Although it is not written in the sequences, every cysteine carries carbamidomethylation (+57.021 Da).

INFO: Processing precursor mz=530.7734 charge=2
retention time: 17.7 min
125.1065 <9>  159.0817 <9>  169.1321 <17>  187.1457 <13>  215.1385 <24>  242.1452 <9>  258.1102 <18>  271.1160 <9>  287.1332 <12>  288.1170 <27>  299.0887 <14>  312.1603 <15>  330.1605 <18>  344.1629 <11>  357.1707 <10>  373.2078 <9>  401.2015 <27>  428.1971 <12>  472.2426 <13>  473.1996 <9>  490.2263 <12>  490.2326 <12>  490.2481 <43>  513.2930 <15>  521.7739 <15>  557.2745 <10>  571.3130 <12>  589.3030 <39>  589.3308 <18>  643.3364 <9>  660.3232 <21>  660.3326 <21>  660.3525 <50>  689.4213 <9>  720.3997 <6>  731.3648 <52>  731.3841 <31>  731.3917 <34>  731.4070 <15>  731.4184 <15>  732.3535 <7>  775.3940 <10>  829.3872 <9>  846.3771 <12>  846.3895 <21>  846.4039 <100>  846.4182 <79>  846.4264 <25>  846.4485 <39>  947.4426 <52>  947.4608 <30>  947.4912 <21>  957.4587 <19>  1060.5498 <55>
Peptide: LTDAAVWER
Confidence: 99%
Modified residues: none; Calculated monoisotopic mass: 1059.5349 Da; Precursor mass error: -2.5 ppm; Explained intensity: 47%; Precursor neutral mass: 1059.532 Da; Order taken from the database: W7-R9
Interpreted peaks: 490.2481 -> y3; 589.3030 -> y4; 660.3525 -> y5; 731.3841 -> y6; 846.4039 -> y7; 947.4608 -> y8; 215.1385 -> b2; 330.1605 -> b3; 401.2015 -> b4; 472.2426 -> b5; 571.3130 -> b6; 287.1332 -> y2-NH3; 829.3872 -> y7-NH3; 312.1603 -> b3-H2O; 187.1457 -> a2; 373.2078 -> a4; 521.7739 -> prec-H2O^2+; 1060.5498 -> prec; 258.1102 -> internal DAA; 288.1170 -> internal TDA

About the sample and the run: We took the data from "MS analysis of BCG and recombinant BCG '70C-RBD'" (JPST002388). The sample: organism: Mycobacterium bovis BCG; medium: Sauton medium; extract: SDS-PAGE gel band, in-gel trypsin digest. For digestion, trypsin was used. Instrument: TripleTOF 5600.